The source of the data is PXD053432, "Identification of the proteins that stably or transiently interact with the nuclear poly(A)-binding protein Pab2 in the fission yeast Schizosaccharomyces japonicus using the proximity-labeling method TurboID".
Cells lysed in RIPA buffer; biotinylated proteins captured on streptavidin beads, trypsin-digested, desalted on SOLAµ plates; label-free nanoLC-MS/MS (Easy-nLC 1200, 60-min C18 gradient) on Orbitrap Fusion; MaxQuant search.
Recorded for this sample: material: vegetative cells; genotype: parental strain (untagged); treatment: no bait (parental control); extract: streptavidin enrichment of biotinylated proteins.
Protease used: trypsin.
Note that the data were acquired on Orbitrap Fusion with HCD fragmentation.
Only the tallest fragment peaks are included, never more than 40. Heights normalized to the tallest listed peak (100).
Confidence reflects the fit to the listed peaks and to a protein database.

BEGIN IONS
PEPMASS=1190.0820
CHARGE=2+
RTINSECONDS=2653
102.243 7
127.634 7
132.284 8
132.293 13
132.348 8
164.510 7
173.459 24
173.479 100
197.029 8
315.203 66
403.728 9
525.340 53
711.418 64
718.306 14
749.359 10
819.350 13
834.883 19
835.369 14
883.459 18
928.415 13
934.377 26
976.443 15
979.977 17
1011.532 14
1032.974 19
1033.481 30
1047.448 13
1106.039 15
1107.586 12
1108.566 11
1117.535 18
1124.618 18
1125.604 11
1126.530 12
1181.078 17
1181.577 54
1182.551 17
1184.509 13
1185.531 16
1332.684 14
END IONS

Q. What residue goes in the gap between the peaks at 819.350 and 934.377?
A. For a gap of 115.027, the match is aspartate (D), with residue mass 115.027.

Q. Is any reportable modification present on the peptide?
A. Yes, as follows: carbamidomethylation on C5.

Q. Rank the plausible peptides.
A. YTGVC(+57.02)HTDLHALQGDWPLPAK (secure)

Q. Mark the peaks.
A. 315.20 = y3, 525.34 = y5, 711.42 = y6, 718.31 = b6, 819.35 = b7, 834.88 = b15²⁺, 883.46 = y8, 934.38 = b8, 976.44 = b17²⁺, 979.98 = y17²⁺, 1011.53 = y9, 1032.97 = b18²⁺, 1033.48 = b18²⁺ M+1, 1047.45 = b9, 1107.59 = y10-NH3, 1108.57 = y20²⁺, 1124.62 = y10, 1181.08 = prec-H2O²⁺, 1181.58 = prec-NH3²⁺, 1184.51 = b10, 1332.68 = y12